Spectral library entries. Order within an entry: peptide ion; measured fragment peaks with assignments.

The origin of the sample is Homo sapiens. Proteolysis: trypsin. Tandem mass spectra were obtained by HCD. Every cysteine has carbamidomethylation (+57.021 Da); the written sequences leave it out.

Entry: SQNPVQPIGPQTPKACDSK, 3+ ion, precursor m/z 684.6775
* 101.072 / 309 Imm-Q
* 105.066 / 526
* 110.072 / 104
* 115.087 / 62
* 127.087 / 76 int. GP-CO
* 129.102 / 314 y1-H2O
* 130.086 / 99 y1-NH3
* 147.113 / 111 y1
* 155.082 / 77 int. GP
* 164.034 / 91
* 169.134 / 459 int. PV-CO
* 181.061 / 307
* 183.149 / 368 int. PI-CO
* 195.075 / 74
* 197.129 / 311 int. PV
* 198.088 / 80 b2-H2O
* 199.072 / 338 b2-NH3
* 208.108 / 91
* 211.144 / 74 int. PI
* 212.103 / 177 int. NP
* 214.155 / 59
* 216.098 / 1000 b2
* 216.134 / 70 y2-H2O
* 226.083 / 85
* 226.119 / 151 int. QP
* 226.155 / 109 int. PK
* 228.135 / 88 int. VQ
* 234.145 / 494 y2
* 252.134 / 82
* 268.166 / 89 int. PIG
* 277.118 / 95
* 283.140 / 74 int. GPQ
* 293.161 / 90
* 294.145 / 215
* 295.104 / 60
* 311.172 / 231 int. NPV
* 313.114 / 141 b3-NH3
* 325.187 / 452 int. PVQ
* 330.141 / 169 b3
* 339.204 / 72 int. QPI
* 359.029 / 132
* 384.187 / 71 int. GPQT
* 405.176 / 88
* 422.194 / 72
* 439.229 / 68 int. QNPV
* 509.209 / 104
* 566.272 / 88 y10^2
* 572.250 / 128 int. PKACD
* 576.315 / 88
* 580.240 / 169 y5
* 594.788 / 290 y11^2
* 651.332 / 66 y12^2
* 659.279 / 59 int. PKACDS
* 699.855 / 296 y13^2
* 754.881 / 189 y14-H2O^2
* 755.377 / 253 y14-NH3^2
* 787.378 / 72 y7-H2O
* 805.387 / 615 y7
* 906.435 / 189 y8
* 955.433 / 94
* 1131.547 / 153 y10
* 1165.569 / 86
* 1188.568 / 288 y11
* 1398.705 / 182 y13
Conf.: 0.99

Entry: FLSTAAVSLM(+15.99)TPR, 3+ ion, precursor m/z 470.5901
* 110.072 / 65
* 120.082 / 917 Imm-F
* 129.103 / 99
* 130.087 / 85
* 134.994 / 89
* 143.082 / 75 int. AA
* 143.118 / 101
* 147.114 / 155
* 171.077 / 195
* 173.129 / 352 int. LS-CO
* 175.120 / 164 y1
* 185.166 / 295
* 187.145 / 462
* 201.124 / 114 int. LS
* 213.160 / 92
* 228.633 / 68
* 230.114 / 106
* 233.166 / 678 a2
* 242.115 / 304 int. STA-H2O
* 244.130 / 67 int. TAA
* 255.146 / 134 y2-NH3
* 260.126 / 160 int. STA
* 261.161 / 208 b2
* 272.173 / 237 y2
* 290.151 / 69
* 312.178 / 127
* 313.152 / 164
* 317.175 / 119 y5^2
* 329.194 / 102
* 331.161 / 195 int. STAA
* 343.200 / 80 int. TAAV
* 356.195 / 74 y3-NH3
* 373.221 / 355 y3
* 403.236 / 92
* 412.227 / 68
* 429.235 / 88
* 435.237 / 109
* 456.258 / 546 y4-CH4SO
* 460.221 / 125
* 478.232 / 86
* 496.792 / 75
* 502.254 / 111
* 520.258 / 926 y4
* 546.295 / 76
* 555.297 / 130
* 569.345 / 258 y5-CH4SO
* 573.304 / 154 b6-H2O
* 591.320 / 130 b6
* 597.251 / 140
* 597.822 / 67
* 612.345 / 69
* 628.281 / 88
* 633.343 / 397 y5
* 638.372 / 143
* 656.375 / 857 y6-CH4SO
* 702.365 / 132 y6-H2O
* 720.374 / 1000 y6
* 732.407 / 85
* 741.366 / 105
* 755.448 / 201 y7-CH4SO
* 819.445 / 235 y7
* 826.484 / 71 y8-CH4SO
* 890.479 / 83 y8
* 961.514 / 92 y9
Conf.: 0.99

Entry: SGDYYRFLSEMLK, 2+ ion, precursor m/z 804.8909
* 102.056 / 64 Imm-E
* 104.053 / 225 Imm-M
* 115.087 / 18
* 120.081 / 130 Imm-F
* 129.103 / 386 y1-H2O
* 130.065 / 117
* 130.087 / 368 y1-NH3
* 136.076 / 222 Imm-Y
* 145.061 / 60 b2
* 147.113 / 574 y1
* 175.119 / 48
* 186.079 / 19
* 186.124 / 63
* 187.108 / 21
* 211.040 / 19
* 211.053 / 94
* 217.083 / 66 int. SE
* 217.138 / 42
* 242.187 / 72 y2-H2O
* 260.089 / 143 b3
* 260.197 / 388 y2
* 348.123 / 24 int. SEM
* 391.238 / 177 y3
* 395.156 / 53 a4
* 423.153 / 50 b4
* 487.741 / 71
* 501.740 / 19 b8^2
* 536.249 / 25 b9-H2O^2
* 545.253 / 23 b9^2
* 586.773 / 19
* 595.778 / 22
* 600.769 / 85 b10-H2O^2
* 607.312 / 95 y5
* 609.774 / 47 b10^2
* 675.350 / 166 y10^2
* 732.863 / 19 y11^2
* 742.317 / 80 b6
* 795.882 / 23 prec-H2O^2
* 796.390 / 66
* 867.467 / 67 y7
* 889.383 / 68 b7
* 959.462 / 69
* 960.452 / 19
* 964.551 / 25
* 974.473 / 94 a8
* 1002.468 / 202 b8
* 1006.540 / 47 y8-NH3
* 1023.574 / 26 y8
* 1057.465 / 18
* 1071.485 / 81 b9-H2O
* 1089.503 / 114 b9
* 1090.504 / 133 b9 iso1
* 1169.611 / 47 y9-NH3
* 1175.590 / 21
* 1186.631 / 48 y9
* 1190.547 / 176 a10
* 1200.532 / 22 b10-H2O
* 1218.545 / 1000 b10
* 1321.589 / 239 a11
* 1349.584 / 738 b11
* 1434.674 / 401 a12
* 1462.669 / 337 b12
* 1480.689 / 83
* 1481.668 / 18
Conf.: 0.99